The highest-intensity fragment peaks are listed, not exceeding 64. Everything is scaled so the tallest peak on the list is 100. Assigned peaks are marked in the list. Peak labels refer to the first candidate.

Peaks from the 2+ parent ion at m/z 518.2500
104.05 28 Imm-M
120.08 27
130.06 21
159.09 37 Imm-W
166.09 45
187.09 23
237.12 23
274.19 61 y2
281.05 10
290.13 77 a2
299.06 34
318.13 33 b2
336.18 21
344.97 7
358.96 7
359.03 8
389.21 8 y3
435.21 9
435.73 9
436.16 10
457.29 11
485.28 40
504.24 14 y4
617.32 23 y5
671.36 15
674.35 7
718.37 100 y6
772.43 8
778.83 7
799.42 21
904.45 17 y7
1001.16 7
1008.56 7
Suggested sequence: MWTLDDVR (near certain)
PTMs: none
Formula: C45H70N12O14S
Calculated monoisotopic mass: 1034.4855 Da
Precursor error: -0.1 ppm

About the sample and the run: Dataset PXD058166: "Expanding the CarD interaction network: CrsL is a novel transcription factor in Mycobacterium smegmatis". Sample from Mycolicibacterium smegmatis. FLAG pull-downs were used to find interaction partners of the essential transcription factor CarD and of ApeB in Mycobacterium smegmatis. Eluates from CarD-FLAG, ApeB-FLAG and untagged wild-type strains were analysed at exponential and stationary growth phase, one run each. Conditions of this sample: material: cells; genotype: ApeB-FLAG; treatment: anhydrotetracycline induction; dose: 10 ng/mL anhydrotetracycline; time: stationary phase (24 h); medium: Middlebrook 7H9 with 0.2% glycerol and 0.05% Tween 80; extract: anti-FLAG immunoprecipitation eluate. The peptides result from digestion with trypsin. Instrument used: Orbitrap Fusion Lumos. Fragmentation used: HCD.